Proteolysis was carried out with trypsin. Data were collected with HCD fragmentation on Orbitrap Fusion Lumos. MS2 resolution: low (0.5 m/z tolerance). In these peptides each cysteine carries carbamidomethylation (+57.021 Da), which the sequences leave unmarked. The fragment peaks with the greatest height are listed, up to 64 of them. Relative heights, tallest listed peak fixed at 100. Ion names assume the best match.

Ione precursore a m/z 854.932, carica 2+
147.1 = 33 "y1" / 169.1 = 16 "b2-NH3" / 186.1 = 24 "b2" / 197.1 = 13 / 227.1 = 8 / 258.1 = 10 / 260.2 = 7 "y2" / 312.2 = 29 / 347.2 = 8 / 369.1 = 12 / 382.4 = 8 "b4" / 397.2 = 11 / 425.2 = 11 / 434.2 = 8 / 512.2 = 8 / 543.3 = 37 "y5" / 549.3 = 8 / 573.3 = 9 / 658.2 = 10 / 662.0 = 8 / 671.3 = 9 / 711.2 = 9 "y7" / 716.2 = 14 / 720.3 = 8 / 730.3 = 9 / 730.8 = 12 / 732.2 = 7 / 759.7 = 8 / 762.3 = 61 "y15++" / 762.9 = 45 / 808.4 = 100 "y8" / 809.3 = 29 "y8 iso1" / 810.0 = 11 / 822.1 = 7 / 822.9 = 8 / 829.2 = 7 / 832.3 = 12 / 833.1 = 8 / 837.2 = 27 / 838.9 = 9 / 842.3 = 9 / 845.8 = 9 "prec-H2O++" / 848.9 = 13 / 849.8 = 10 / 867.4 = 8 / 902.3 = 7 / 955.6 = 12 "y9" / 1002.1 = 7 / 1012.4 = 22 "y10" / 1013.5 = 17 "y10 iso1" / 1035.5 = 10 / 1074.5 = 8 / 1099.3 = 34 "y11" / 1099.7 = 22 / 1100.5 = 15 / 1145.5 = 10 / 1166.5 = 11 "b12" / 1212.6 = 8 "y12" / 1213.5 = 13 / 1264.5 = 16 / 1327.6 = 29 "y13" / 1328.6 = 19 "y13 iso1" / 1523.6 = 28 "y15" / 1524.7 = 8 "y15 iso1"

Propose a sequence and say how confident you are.
* GQPVDLSGM[Oxidation]PPAPADLK: very high, 99%

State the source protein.
Coiled-coil and C2 domain-containing protein 1B (Cc2d1b, Q8BRN9), residues 323 to 339.

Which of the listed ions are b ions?
b2, b4 and b12.

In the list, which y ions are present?
y1, y2, y5, y7, y8, y9, y10, y11, y12, y13 and y15.

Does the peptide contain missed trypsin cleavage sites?
No missed cleavages.